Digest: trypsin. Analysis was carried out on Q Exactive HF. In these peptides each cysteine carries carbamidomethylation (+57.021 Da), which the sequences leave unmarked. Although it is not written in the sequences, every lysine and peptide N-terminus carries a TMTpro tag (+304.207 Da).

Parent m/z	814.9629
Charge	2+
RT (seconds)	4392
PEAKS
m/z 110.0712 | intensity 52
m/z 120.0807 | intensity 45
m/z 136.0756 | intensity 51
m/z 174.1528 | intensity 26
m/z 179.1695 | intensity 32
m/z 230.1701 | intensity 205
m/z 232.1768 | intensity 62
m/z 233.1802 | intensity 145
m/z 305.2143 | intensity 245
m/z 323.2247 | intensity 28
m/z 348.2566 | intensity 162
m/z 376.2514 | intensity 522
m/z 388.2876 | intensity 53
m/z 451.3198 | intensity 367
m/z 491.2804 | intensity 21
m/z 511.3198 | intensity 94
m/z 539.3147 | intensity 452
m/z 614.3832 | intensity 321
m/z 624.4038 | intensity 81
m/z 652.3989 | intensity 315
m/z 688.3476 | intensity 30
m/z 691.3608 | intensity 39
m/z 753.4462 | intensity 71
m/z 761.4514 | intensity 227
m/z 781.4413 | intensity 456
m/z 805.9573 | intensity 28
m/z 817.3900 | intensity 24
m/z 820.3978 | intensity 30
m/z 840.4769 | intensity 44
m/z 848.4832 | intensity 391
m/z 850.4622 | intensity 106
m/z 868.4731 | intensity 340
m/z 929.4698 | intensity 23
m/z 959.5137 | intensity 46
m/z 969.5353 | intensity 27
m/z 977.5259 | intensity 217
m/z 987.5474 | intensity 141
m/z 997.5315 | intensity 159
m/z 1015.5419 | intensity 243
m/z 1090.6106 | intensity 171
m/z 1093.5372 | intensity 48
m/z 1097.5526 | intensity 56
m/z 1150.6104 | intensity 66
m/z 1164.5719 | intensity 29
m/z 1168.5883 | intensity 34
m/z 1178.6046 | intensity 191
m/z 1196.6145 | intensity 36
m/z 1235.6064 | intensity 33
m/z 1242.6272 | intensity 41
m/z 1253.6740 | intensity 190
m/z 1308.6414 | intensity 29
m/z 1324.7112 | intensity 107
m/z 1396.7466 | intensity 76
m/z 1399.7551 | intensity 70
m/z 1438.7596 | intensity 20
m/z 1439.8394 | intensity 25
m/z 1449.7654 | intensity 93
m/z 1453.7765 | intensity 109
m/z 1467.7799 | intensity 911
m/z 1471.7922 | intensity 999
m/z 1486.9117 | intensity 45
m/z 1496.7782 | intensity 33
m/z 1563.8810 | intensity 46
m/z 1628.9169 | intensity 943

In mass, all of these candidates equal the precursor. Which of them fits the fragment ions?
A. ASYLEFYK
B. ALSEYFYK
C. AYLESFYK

C, namely AYLESFYK. Count the b and y ions that match: 8 for A, 8 for B and 14 for C.

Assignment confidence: 0.99
Ions assigned: 1628.92: precursor, 376.25: b1, 781.44: b4, 539.31: b2, 848.48: y4, 451.32: y1, 868.47: b5, 614.38: y2, 652.40: b3, 305.21: whole tag, 1015.54: b6, 761.45: y3, 977.53: y5, 1178.60: b7, 1253.67: y7, 1090.61: y6, 348.26: a1, 997.53: b6-H2O, 987.55: a6, 850.46: b5-H2O, 511.32: a2, 624.40: a3, 753.45: a4, 1150.61: a7, 136.08: immonium Y, 959.51: y5-H2O, 120.08: immonium F, 840.48: a5, 805.96: precursor-H2O++